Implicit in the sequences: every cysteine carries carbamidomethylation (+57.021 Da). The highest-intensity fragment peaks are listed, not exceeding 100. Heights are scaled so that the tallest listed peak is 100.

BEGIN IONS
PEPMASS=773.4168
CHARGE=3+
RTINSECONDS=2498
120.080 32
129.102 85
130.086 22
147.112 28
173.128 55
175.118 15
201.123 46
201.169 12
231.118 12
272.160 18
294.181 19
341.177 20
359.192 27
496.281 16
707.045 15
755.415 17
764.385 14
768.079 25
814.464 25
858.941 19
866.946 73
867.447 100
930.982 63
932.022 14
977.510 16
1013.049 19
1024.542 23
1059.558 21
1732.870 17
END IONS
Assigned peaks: y1+ = 147.112, y2+ = 294.181, y8++ = 496.281, y15+ = 1732.870, y15++ = 866.946, y16++ = 930.982, y19++ = 1059.558, b2+ = 201.123, b3+ = 272.160, b4+ = 359.192, b18++ = 977.510, y1-H2O+ = 129.102, y1-NH3+ = 130.086, b4-H2O+ = 341.177, a2+ = 173.128, imm. F = 120.080, y15++ M+1 = 867.447
Putative peptide: SLASVKPTVNNTDLDRLEAFK (90%)
Calculated monoisotopic mass: 2317.2278 Da | Intensity explained: 76% | Observed mass: 2317.229 Da | Order not shown by the fragments: S1-L2, P7-D13, L14-E18

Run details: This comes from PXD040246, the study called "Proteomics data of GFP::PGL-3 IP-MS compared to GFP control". The sample under study is from Caenorhabditis elegans. The sample: material: embryos; treatment: heat stress (26 °C); extract: GFP-Trap immunoprecipitation. Enzyme used for proteolysis: trypsin. The measurements used Orbitrap Exploris 480 as the mass spectrometer and HCD for fragmentation.